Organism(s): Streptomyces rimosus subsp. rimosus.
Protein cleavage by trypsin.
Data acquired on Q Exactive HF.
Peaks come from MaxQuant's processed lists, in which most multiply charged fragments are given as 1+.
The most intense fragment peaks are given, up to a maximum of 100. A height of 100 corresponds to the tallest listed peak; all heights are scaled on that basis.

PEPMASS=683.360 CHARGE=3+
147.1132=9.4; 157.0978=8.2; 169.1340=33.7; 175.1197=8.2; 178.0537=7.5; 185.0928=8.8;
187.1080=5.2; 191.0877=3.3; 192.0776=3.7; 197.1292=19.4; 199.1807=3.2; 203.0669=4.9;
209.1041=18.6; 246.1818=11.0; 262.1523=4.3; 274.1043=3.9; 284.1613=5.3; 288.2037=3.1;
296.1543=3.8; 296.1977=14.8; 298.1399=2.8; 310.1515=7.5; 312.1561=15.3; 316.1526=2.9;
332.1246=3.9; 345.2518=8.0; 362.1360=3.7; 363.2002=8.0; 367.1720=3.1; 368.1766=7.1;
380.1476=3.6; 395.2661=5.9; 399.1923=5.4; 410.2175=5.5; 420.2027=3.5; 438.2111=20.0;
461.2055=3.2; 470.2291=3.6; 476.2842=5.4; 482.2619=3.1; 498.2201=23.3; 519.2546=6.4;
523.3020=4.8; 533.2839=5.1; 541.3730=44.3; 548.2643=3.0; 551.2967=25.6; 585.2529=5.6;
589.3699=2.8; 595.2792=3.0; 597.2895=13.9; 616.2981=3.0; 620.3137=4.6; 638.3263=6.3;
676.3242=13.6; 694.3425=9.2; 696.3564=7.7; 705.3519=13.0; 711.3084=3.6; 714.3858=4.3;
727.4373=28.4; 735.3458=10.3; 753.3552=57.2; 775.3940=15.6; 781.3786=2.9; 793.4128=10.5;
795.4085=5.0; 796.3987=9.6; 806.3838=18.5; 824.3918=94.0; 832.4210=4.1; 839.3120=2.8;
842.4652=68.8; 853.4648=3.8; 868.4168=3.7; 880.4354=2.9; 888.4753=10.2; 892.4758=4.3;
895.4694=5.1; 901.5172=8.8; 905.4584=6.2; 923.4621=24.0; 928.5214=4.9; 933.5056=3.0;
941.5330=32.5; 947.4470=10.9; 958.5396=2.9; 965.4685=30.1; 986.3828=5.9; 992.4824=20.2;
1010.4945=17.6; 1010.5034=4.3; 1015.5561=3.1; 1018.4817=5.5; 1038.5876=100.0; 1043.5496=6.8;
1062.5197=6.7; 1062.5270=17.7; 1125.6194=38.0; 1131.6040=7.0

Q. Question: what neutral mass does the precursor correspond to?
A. 2047.058 Da, the result of (m/z minus 1.00728) times 3.

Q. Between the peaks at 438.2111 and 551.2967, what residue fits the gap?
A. The separation is 113.0856, consistent with leucine or isoleucine (L/I) at residue mass 113.0841.

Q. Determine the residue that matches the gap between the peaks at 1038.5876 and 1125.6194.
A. The gap equals 87.0318 and corresponds to serine (S), which has a residue mass of 87.0320.

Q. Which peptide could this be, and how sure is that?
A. AHTGAISDAVSPVDGEPVVVK (99%)

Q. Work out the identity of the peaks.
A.
147.11 y1
246.18 y2
345.25 y3
541.37 y5
727.44 y7
842.47 y8
941.53 y9
1038.59 y10
1125.62 y11
209.10 b2
310.15 b3
367.17 b4
438.21 b5
551.30 b6
638.33 b7
753.36 b8
824.39 b9
923.46 b10
1010.49 b11
420.20 b5-H2O
533.28 b6-H2O
620.31 b7-H2O
735.35 b8-H2O
368.18 b8-H2O 2+
806.38 b9-H2O
905.46 b10-H2O
992.48 b11-H2O
410.22 a5
523.30 a6
796.40 a9
895.47 a10
157.10 int. SP-CO
169.13 int. PV-CO
185.09 int. SP
187.11 int. VS
197.13 int. PV
203.07 int. SD
274.10 int. SDA
284.16 int. VSP
296.20 int. PVV
298.14 int. ISD-H2O
312.16 int. PVD
316.15 int. ISD
395.27 int. PVVV
498.22 int. PVDGE

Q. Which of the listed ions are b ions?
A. b2, b3, b4, b5, b6, b7, b8, b9, b10 and b11.